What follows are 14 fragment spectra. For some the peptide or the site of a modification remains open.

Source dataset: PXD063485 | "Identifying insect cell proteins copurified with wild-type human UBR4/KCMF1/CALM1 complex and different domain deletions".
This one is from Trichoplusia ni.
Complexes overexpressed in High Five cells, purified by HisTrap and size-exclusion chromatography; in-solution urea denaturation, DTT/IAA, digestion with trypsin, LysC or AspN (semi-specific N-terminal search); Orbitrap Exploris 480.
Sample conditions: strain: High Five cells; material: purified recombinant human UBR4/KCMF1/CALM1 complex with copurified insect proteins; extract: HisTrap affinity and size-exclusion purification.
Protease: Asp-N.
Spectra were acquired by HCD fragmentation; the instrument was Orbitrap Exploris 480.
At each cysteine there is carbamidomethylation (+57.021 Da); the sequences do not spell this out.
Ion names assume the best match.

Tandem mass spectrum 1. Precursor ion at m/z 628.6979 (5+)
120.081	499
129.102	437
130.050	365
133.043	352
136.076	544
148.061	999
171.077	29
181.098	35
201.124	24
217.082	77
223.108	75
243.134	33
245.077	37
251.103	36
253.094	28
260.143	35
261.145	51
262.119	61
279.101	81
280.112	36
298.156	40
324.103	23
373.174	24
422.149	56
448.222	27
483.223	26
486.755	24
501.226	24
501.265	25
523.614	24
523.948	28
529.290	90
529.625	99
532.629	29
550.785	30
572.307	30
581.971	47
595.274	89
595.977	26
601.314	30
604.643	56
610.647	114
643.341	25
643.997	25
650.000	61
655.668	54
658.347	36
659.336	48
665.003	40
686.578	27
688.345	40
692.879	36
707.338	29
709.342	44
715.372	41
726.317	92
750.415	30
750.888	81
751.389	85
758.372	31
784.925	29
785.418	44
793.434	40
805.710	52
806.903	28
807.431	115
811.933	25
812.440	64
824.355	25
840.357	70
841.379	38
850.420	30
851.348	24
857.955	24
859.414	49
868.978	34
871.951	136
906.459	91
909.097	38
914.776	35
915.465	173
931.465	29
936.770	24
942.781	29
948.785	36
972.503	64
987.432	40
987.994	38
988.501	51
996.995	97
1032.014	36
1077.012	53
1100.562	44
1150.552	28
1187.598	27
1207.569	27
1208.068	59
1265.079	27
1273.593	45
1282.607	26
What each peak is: {"120.08": "Imm-F", "130.05": "y1-H2O", "133.04": "Imm-C(cam)", "136.08": "Imm-Y", "148.06": "y1", "217.08": "a2", "223.11": "int(SY-CO)", "243.13": "int(LE)", "245.08": "b2", "251.10": "int(SY)", "260.14": "int(MK)", "262.12": "int(FN)", "279.10": "y2", "324.10": "int(YC)", "373.17": "b3", "422.15": "int(CFN)", "448.22": "int(MKST)", "483.22": "b4-H2O", "486.76": "b8^2", "501.23": "b4", "550.79": "b9^2", "595.27": "y5", "610.65": "b16^3", "658.35": "b11^2", "665.00": "b17^3", "715.37": "b12^2", "726.32": "y6", "750.89": "b13^2", "751.39": "b13^2 13C", "758.37": "b6", "807.43": "b14^2", "840.36": "y7", "859.41": "b7", "871.95": "b15^2", "906.46": "b16-H2O^2", "915.47": "b16^2", "972.50": "b8", "987.43": "y8", "987.99": "b17-H2O^2", "988.50": "b17-H2O^2 13C", "997.00": "b17^2", "1077.01": "b18^2", "1100.56": "b9", "1150.55": "b19^2", "1187.60": "b10", "1207.57": "b20^2", "1208.07": "b20^2 13C"}
Likeliest peptide: DEKQKETIQSKNALESYCFNMKSTME (confidence 0.90)
Formula: C131H211N35O48S3
Calculated monoisotopic mass: 3138.4308 Da
Precursor mass error: +7.1 ppm

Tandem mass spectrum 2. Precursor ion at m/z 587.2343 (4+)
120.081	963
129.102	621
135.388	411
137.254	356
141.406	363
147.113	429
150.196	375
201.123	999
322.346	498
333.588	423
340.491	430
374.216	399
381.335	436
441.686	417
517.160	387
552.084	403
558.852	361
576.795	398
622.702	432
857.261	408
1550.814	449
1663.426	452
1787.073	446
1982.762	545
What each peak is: no assignments
Likeliest peptide: not identified

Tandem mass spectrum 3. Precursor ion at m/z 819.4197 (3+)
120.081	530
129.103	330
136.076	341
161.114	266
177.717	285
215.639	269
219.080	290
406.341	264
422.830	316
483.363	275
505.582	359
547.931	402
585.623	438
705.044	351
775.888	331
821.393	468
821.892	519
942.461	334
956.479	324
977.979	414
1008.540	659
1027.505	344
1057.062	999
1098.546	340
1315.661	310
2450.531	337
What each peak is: no assignments
Likeliest peptide: not identified

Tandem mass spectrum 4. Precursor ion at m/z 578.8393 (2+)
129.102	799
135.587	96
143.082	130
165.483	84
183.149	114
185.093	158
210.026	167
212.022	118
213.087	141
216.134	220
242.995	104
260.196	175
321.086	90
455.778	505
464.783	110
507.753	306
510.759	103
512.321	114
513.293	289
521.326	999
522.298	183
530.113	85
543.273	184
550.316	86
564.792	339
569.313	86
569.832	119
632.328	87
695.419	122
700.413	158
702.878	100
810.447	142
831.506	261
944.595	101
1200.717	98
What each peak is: {"185.09": "a2", "213.09": "b2", "260.20": "y2", "512.32": "y9-H2O^2", "513.29": "b9^2", "521.33": "y9^2", "569.83": "precursor-H2O^2", "695.42": "int(PIAREK)", "810.45": "b7", "831.51": "y7", "944.60": "y8"}
Likeliest peptide: DPIAREKSKL (confidence 0.98)
Formula: C50H89N15O16
Calculated monoisotopic mass: 1155.6612 Da
Precursor mass error: +2.5 ppm
Protein match: Kinesin-like protein KIF20B isoform X1 (LOC113499871, A0A7E5W7P1)

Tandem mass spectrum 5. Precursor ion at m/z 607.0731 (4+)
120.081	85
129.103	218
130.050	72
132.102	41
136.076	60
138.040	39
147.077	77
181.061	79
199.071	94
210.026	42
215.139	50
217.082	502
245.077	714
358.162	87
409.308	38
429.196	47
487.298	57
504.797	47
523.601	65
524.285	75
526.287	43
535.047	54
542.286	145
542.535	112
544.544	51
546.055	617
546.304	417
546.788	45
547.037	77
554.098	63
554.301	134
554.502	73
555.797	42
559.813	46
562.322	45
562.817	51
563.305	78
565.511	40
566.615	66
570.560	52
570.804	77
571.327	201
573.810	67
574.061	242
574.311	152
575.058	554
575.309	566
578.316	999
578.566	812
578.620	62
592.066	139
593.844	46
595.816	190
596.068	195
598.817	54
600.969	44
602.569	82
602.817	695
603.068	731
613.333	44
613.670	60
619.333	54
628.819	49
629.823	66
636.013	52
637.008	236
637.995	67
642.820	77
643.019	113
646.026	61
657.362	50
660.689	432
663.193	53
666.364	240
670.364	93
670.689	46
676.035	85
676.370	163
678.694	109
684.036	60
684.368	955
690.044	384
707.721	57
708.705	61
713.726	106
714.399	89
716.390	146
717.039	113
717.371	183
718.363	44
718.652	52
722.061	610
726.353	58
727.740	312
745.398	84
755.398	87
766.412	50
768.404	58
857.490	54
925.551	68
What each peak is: {"130.05": "y1-NH3", "147.08": "y1", "217.08": "a2", "245.08": "b2", "358.16": "b3", "429.20": "b4", "487.30": "y4", "523.60": "b14^3", "524.29": "y13^3", "546.06": "y19^4", "546.30": "y19^4 13C", "562.32": "y9-H2O^2", "562.82": "y9-NH3^2", "566.62": "b15^3", "571.33": "y9^2", "578.32": "y20^4", "578.57": "y20^4 13C", "602.57": "precursor-H2O^4", "602.82": "precursor-NH3^4", "603.07": "precursor-NH3^4 13C", "642.82": "b12^2", "666.36": "y17^3", "690.04": "y18^3", "727.74": "y19^3", "857.49": "y7"}
Likeliest peptide: DELAAAQRGSREQREQIARLQ (confidence 0.85)
Formula: C98H169N37O35
Calculated monoisotopic mass: 2424.2582 Da
Precursor mass error: +2.1 ppm
Protein match: Ribosome-binding protein 1-like isoform X1 (LOC113504836, A0A7E5WSG9)

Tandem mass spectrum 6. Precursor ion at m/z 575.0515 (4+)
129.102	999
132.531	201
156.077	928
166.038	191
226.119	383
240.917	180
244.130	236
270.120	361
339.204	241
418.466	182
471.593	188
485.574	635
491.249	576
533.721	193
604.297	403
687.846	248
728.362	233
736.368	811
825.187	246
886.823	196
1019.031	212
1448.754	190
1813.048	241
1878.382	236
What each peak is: {"156.08": "y1", "226.12": "b2-H2O", "244.13": "b2", "270.12": "y2", "339.20": "b3-H2O", "491.25": "y13^3", "687.85": "y12^2", "736.37": "y13^2", "1019.03": "y18-NH3^2"}
Likeliest peptide: DKLLQLDPAKRYDADTALNH (confidence 0.90)
Formula: C100H161N29O33
Calculated monoisotopic mass: 2296.1812 Da
Precursor mass error: -1.9 ppm
Protein match: Cyclin-dependent kinase 9 (LOC113505617, A0A7E5WUI6)

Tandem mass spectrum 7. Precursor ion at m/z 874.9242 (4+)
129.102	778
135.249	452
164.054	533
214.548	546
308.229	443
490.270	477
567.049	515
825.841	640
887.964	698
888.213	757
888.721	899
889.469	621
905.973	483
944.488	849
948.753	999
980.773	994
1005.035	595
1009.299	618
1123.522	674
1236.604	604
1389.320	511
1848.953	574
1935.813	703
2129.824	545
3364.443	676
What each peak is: no assignments
Likeliest peptide: none found

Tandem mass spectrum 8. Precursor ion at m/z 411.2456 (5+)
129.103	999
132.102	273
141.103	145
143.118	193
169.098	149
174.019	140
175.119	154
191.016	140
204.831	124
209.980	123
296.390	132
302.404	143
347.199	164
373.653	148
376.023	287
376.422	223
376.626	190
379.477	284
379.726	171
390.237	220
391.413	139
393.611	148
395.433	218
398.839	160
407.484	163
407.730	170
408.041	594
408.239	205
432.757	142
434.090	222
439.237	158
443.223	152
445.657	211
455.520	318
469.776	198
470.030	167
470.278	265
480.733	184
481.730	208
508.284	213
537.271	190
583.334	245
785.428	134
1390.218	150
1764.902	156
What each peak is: no assignments
Likeliest peptide: no peptide assigned

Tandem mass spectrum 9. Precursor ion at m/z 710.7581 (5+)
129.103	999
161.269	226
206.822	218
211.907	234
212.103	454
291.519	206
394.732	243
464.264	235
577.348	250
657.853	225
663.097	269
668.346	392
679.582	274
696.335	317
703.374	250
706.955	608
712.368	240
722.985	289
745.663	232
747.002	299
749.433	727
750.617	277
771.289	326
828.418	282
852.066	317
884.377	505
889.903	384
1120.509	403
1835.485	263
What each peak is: no assignments
Likeliest peptide: none found

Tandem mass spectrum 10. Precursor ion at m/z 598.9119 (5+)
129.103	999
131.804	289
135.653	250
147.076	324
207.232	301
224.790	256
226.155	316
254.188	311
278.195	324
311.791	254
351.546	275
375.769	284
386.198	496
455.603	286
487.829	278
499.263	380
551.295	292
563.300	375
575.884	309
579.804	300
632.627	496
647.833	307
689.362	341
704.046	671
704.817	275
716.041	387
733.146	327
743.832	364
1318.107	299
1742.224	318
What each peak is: no assignments
Likeliest peptide: not identified

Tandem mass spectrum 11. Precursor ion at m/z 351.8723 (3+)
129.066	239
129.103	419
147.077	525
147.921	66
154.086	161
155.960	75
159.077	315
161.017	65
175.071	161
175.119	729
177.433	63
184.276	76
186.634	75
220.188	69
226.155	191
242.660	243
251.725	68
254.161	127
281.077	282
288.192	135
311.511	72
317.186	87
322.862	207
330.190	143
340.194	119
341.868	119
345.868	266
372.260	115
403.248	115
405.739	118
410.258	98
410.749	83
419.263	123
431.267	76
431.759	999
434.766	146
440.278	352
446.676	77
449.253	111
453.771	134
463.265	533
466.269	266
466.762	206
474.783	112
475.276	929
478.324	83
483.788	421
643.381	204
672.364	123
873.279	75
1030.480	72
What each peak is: no assignments
Likeliest peptide: not identified

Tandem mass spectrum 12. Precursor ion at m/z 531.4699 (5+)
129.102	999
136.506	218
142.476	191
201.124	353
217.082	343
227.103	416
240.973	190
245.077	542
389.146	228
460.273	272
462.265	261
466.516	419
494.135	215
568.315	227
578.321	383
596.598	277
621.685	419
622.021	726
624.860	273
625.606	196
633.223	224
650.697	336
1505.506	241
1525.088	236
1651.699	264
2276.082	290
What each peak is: {"217.08": "a2", "245.08": "b2", "460.27": "y8^2", "568.32": "y10^2", "621.69": "y16^3", "622.02": "y16^3 13C", "624.86": "y11^2", "633.22": "b5", "650.70": "y17^3"}
Likeliest peptide: DELCDASPELFKISEMAKSNKKL (confidence 0.90)
Formula: C114H189N29O39S2
Calculated monoisotopic mass: 2652.3139 Da
Precursor mass error: -0.3 ppm
Protein match: Protein virilizer (LOC113498227, A0A7E5W057)

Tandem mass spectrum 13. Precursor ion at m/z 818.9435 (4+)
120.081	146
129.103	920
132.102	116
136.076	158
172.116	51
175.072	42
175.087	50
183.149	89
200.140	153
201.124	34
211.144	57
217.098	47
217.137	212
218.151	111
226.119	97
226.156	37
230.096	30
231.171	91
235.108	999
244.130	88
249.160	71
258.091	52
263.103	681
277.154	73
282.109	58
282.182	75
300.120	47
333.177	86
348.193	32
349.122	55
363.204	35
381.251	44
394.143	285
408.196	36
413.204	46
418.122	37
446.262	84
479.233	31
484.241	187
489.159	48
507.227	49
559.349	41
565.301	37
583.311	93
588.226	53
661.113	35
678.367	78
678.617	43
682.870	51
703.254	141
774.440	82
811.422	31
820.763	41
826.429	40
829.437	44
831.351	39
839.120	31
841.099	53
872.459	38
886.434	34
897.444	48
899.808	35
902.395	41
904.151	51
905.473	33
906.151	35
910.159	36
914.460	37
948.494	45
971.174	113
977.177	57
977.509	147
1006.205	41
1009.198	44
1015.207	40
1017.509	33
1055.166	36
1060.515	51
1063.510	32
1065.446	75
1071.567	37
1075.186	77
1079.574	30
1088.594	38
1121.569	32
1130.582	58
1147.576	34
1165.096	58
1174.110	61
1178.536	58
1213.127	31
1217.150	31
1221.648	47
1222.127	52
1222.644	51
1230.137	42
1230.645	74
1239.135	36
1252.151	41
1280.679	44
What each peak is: {"132.10": "y1", "175.07": "a2", "231.17": "y2", "282.11": "b3-H2O", "300.12": "b3", "413.20": "b4", "484.24": "b5", "559.35": "y5", "565.30": "b6-H2O", "583.31": "b6", "682.87": "y12-NH3^2", "872.46": "b23^3", "905.47": "b24^3", "977.18": "b26^3", "977.51": "b26^3 13C"}
Likeliest peptide: DSPIAVPKMPMNIKQLQKNNEHTVQSLVL (confidence 0.90)
Formula: C143H242N40O43S2
Calculated monoisotopic mass: 3271.7421 Da
Precursor mass error: +0.9 ppm
Protein match: Eukaryotic translation initiation factor 4 gamma 3 isoform X1 (LOC113495640, A0A7E5VPR5)

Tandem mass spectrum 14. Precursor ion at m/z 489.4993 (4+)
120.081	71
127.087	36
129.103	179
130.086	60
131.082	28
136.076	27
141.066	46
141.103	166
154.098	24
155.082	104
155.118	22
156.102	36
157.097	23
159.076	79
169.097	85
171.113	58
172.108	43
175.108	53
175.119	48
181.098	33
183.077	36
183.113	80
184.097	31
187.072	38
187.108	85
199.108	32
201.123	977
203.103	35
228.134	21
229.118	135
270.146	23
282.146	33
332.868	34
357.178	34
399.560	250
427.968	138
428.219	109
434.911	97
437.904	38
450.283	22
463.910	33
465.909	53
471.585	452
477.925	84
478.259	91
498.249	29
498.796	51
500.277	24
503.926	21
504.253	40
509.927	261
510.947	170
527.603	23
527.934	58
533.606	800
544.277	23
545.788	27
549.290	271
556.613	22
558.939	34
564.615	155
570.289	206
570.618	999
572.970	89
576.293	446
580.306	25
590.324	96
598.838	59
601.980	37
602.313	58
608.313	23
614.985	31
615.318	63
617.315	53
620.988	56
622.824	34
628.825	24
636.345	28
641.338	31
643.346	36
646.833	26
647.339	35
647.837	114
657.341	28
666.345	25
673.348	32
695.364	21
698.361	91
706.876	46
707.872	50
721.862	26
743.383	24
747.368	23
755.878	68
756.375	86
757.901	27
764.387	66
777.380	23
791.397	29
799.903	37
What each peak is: no assignments
Likeliest peptide: unknown